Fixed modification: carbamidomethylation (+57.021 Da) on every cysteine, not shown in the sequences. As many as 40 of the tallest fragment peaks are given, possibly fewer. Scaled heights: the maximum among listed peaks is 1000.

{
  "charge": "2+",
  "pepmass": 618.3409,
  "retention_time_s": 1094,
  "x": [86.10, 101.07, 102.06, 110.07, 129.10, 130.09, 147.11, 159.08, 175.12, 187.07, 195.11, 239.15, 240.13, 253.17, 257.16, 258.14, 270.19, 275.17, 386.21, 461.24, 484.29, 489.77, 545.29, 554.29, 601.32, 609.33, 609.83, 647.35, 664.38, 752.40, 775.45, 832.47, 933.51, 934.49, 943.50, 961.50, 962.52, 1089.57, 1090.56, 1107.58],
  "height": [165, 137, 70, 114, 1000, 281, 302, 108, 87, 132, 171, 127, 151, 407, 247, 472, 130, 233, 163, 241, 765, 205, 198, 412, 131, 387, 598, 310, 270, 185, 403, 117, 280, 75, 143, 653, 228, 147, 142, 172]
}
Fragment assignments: L/I immonium 86.10, Q immonium 101.07, E immonium 102.06, y1-H2O 129.10, y1-NH3 130.09, y1 147.11, internal-GE-CO 159.08, internal-GE 187.07, b2-NH3 253.17, y2-H2O 257.16, y2-NH3 258.14, b2 270.19, y2 275.17, y4 461.24, b4 484.29, b9 2+ 545.29, parent-H2O 2+ 609.33, parent-NH3 2+ 609.83, b5 647.35, y6 752.40, b6 775.45, b7 832.47, a8 933.51, b8-H2O 943.50, b8 961.50, b9 1089.57
Top candidate: LRVDYKGEQK
Reliability: 0.99
Modifications: none | Theoretical neutral mass: 1234.6670 Da | Precursor mass error: +0.2 ppm | Explained intensity: 77% | Cleavages seen: 7 of 9 | Source protein: Heat shock protein 70 (DPMN_076441, A0A9D3YM93) | Position in protein: 103-112 | Organism: Dreissena polymorpha | Order not fixed by the main ion series: L1-R2, V3-D4

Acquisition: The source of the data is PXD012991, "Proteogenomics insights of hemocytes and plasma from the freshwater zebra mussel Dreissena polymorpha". Species: Dreissena polymorpha. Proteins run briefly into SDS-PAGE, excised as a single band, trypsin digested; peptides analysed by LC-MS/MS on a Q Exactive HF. Digestion protease: trypsin.